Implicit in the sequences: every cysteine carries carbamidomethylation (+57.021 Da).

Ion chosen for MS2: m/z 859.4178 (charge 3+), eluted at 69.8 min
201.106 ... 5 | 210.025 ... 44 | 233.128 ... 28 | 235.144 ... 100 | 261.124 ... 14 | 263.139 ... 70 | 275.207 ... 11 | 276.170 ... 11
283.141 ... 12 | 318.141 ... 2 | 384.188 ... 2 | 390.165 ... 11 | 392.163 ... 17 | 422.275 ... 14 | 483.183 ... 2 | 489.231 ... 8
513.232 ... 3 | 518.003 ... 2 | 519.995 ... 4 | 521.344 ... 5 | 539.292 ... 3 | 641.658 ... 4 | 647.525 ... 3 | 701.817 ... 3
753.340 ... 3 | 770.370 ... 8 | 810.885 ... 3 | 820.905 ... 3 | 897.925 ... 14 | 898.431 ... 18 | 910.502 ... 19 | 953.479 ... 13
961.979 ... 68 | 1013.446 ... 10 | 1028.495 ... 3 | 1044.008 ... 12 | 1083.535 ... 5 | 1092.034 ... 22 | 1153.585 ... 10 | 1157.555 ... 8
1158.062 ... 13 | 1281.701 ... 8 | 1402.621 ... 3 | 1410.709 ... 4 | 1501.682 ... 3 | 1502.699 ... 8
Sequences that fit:
  YVMPYPGQTEEKNEPYEVFKK	almost certain
Mods: none; Chemical formula: C119H174N26O36S; Calculated mass: 2575.2305 Da; Share of listed intensity explained: 71%; Backbone bonds with an ion: 9 of 20; Protein's organism: Salmo salar; Order not fixed by the main ion series: Y1-V2, P4-Y5, P6-Q8, T9-K12, N13-E14, P15-E17
Peak annotations: 233.128 is PY-CO internal | 235.144 is a2 | 261.124 is PY internal | 263.139 is b2 | 275.207 is y2 | 276.170 is FK internal | 283.141 is PGQ internal | 318.141 is YPG internal | 384.188 is PGQT internal | 390.165 is EPY internal | 392.163 is MPY internal | 422.275 is y3 | 489.231 is PYEV internal | 513.232 is PGQTE internal | 521.344 is y4 | 820.905 is y13^2 | 910.502 is y7 | 961.979 is y16^2 | 1092.034 is y18^2 | 1153.585 is y9 | 1157.555 is y19^2 | 1158.062 is y19^2+i

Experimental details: Biological source: Salmo salar. The sample: material: blood plasma. The protease used was trypsin. Measurements were performed with Q Exactive as the instrument.